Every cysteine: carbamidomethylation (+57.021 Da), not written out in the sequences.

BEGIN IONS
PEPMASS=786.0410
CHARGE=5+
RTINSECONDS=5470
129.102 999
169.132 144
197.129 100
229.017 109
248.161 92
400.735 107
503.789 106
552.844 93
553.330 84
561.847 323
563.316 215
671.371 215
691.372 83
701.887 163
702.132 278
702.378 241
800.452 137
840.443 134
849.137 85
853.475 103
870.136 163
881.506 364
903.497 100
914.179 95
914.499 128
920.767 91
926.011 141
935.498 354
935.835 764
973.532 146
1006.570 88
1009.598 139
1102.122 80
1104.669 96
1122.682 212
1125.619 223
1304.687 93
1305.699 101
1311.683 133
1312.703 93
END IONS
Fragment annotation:
- 169.132: int PV-CO
- 197.129: int PV
- 248.161: y2
- 400.735: y7(2+)
- 552.844: b11-H2O(2+)
- 553.330: b11-NH3(2+)
- 561.847: b11(2+)
- 563.316: y10(2+)
- 671.371: b7
- 800.452: y7
- 870.136: y24(3+)
- 881.506: b9
- 935.498: y26(3+)
- 935.835: y26(3+)+i
- 1006.570: b20-NH3(2+)
- 1009.598: b10
- 1104.669: b11-H2O
- 1122.682: b11
- 1125.619: y10
- 1304.687: y24(2+)
- 1311.683: y12
Possible peptides:
#1 KVLDSGAPIKIPVGPETLGRIM[Oxidation]NVIGEPIDERGPIKT [90%]
Modifications: oxidation on M22; Mass error: -0.6 ppm; Explained intensity: 56%; Bond coverage: 9 of 36; Protein's organism: Homo sapiens; Measured neutral mass: 3925.169 Da

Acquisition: Organism of origin: Homo sapiens. Sample conditions: material: frontal cortex; clinical group: Alzheimer's disease. Protease: Lys-N. Fragmentation by HCD; spectra measured on Orbitrap Eclipse.